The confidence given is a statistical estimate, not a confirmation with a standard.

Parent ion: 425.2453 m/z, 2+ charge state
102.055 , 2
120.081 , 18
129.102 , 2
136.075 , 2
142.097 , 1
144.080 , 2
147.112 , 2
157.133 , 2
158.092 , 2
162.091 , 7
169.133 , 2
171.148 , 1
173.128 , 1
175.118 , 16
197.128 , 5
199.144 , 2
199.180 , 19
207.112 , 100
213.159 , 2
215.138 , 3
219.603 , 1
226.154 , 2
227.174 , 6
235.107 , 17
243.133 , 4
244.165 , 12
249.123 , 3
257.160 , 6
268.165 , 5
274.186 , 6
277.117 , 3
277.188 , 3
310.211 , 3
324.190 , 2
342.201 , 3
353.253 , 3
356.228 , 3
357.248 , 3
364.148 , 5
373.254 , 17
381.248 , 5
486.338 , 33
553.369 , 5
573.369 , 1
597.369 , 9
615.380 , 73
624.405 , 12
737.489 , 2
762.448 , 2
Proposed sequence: SFEIVVR (98%)
Modifications: none | Precursor error: +0.5 ppm | Matched intensity: 75% | Observed mass: 848.476 Da
Annotated peaks: 175.118 y1; 274.186 y2; 373.254 y3; 486.338 y4; 615.380 y5; 762.448 y6; 235.107 b2; 364.148 b3; 158.092 y1-NH3; 257.160 y2-NH3; 356.228 y3-NH3; 597.369 y5-H2O; 207.112 a2; 171.148 int. VV-CO; 199.144 int. VV; 213.159 int. IV; 215.138 int. EI-CO; 243.133 int. EI; 249.123 int. FE-CO; 277.117 int. FE; 324.190 int. EIV-H2O; 342.201 int. EIV; 102.055 imm E; 120.081 imm F

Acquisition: Experimental condition: organism: Homo sapiens; material: ancient dental calculus; protein fraction: insoluble (GuHCl). Proteins were digested with trypsin.